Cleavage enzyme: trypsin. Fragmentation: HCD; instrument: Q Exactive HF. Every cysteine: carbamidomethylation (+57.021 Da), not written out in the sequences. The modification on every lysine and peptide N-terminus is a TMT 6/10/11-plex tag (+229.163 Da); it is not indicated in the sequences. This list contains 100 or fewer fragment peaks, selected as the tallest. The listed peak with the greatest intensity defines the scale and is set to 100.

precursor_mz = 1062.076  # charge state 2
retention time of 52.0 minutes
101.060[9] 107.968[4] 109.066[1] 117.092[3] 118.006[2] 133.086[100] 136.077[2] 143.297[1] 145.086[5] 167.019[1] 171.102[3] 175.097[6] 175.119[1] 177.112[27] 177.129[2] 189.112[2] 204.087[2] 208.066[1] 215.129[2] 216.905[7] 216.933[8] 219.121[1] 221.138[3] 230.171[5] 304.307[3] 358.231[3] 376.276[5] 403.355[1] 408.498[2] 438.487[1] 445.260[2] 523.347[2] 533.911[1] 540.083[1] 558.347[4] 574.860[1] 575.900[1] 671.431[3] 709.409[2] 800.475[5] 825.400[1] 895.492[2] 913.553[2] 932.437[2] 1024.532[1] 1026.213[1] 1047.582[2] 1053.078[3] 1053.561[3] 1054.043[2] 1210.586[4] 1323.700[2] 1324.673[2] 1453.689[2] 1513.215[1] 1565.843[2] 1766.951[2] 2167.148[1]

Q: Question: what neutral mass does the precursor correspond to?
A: 2122.137 Da, i.e. (m/z − 1.00728) × 2.

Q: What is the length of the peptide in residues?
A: It has 14 residues.

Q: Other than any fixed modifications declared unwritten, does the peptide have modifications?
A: No modification to report.

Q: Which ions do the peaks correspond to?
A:
intact tag: 230.17
b1: 358.23
y1: 376.28
b2: 445.26
y2: 523.35
b3: 558.35
b4: 671.43
y4: 709.41
b5: 800.48
y5: 895.49
b6: 913.55
y6: 1024.53
precursor-H2O++: 1053.08
precursor-NH3++: 1053.56
y8: 1210.59
y9: 1323.70

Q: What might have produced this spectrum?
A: QSILELGEEWGEFK [99%]

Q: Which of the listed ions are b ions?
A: b1, b2, b3, b4, b5 and b6.

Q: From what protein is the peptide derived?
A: Branched-chain-amino-acid aminotransferase, cytosolic (Bcat1, P54690), residues 317 to 330 (other genes whose proteins hold it: 1).